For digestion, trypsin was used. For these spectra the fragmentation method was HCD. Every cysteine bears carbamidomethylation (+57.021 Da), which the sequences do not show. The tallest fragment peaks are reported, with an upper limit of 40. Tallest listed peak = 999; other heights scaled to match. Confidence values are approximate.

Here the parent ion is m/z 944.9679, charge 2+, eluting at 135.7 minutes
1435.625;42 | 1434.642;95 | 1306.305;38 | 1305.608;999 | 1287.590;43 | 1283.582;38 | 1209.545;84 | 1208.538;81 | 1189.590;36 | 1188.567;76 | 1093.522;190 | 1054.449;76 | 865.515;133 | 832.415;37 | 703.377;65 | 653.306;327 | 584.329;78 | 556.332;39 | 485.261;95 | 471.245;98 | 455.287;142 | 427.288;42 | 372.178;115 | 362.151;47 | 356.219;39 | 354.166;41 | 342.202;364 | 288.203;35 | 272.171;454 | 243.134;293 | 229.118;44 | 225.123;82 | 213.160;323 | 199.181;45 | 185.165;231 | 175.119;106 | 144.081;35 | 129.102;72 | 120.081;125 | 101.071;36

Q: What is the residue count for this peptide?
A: The peptide has 16 residues.

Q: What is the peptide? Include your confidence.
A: VLELEPN(deam)NFEATNELR (almost certain)

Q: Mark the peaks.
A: y11 1305.608, b3 342.202, y11^2+ 653.306, b2 213.160, internal-LE 243.134, a2 185.165, y9 1093.522, b4 455.287, Imm-F 120.081, internal-ELE 372.178, y1 175.119, internal-LELE 485.261, y12 1434.642, internal-LE-18 225.123, b5 584.329, y6 703.377, y11-18 1287.590, a4 427.288, internal-ELE-18 354.166, internal-LEL 356.219, a5 556.332, y7 832.415, y2 288.203